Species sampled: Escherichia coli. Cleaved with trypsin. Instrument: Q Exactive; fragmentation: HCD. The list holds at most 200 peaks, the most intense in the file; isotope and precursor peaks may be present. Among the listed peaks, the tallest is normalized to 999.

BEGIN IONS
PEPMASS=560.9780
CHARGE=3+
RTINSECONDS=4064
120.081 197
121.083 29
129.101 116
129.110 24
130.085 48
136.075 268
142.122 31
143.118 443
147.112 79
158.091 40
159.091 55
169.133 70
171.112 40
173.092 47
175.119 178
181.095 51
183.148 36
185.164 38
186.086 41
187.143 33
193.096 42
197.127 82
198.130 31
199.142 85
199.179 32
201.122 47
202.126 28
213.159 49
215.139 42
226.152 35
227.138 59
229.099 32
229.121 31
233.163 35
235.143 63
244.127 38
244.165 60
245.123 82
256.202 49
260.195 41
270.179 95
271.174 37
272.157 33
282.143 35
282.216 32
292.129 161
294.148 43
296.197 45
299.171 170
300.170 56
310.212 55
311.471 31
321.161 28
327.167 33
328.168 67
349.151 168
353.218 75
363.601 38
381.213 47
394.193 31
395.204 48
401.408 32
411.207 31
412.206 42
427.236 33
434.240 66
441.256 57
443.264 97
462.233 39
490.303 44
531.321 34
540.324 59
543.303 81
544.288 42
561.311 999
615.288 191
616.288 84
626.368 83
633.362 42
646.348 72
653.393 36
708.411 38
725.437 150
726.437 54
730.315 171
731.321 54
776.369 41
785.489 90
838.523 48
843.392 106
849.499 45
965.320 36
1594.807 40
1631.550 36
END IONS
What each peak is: y1 +R (175.119), y3 +GY (395.204), y5 +GY (615.288), y6 +D (730.315), y7 +L (843.392), b2 +KP (226.152), b5 +M[Carbamidomethyl]VL (626.368), b6 +V (725.437), b7 +I (838.523), y1-NH3 (158.091), b6-NH3 (708.411), imm. Y (136.075), y5+i (616.288), b6+i (726.437), y6+i (731.321)
First choice: KPM[Carbamidomethyl]VLVILDGYGYR
P(correct): 55%
Next best: [Carbamidomethyl]-KPMVLVILDGYGYR (10%)
The fragments leave the site open.